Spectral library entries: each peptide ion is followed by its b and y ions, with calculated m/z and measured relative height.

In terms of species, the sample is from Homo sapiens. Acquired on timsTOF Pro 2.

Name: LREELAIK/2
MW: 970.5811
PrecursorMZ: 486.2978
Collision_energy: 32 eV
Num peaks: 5
528.278 35 b4
641.362 44 b5
702.403 4 y6
712.399 100 b6
825.483 89 b7

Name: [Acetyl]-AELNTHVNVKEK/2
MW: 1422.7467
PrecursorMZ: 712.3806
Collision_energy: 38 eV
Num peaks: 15
276.155 76 y2
404.250 52 y3
571.272 14 b5
617.362 65 y5
708.331 8 b6
716.430 23 y6
807.400 100 b7
853.489 37 y7
921.442 50 b8
954.537 48 y8
1020.511 56 b9
1068.580 43 y9
1148.606 21 b10
1181.664 13 y10
1277.648 23 b11

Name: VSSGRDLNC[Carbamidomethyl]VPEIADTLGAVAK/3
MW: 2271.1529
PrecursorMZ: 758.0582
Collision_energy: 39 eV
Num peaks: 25
317.218 8 y3
415.212 59 b8^2
445.277 48 y5
487.262 93 b5
495.227 98 b9^2
544.761 62 b10^2
558.361 21 y6
592.830 58 y12^2
602.289 26 b6
659.409 28 y7
715.373 31 b7
722.379 50 y14^2
749.870 53 b14^2
774.436 52 y8
829.416 42 b8
845.473 100 y9
958.557 58 y10
989.447 58 b9
1043.533 44 y20^2
1087.050 34 y21^2
1087.599 35 y11
1088.515 69 b10
1184.652 61 y12
1283.721 15 y13
1314.611 33 b12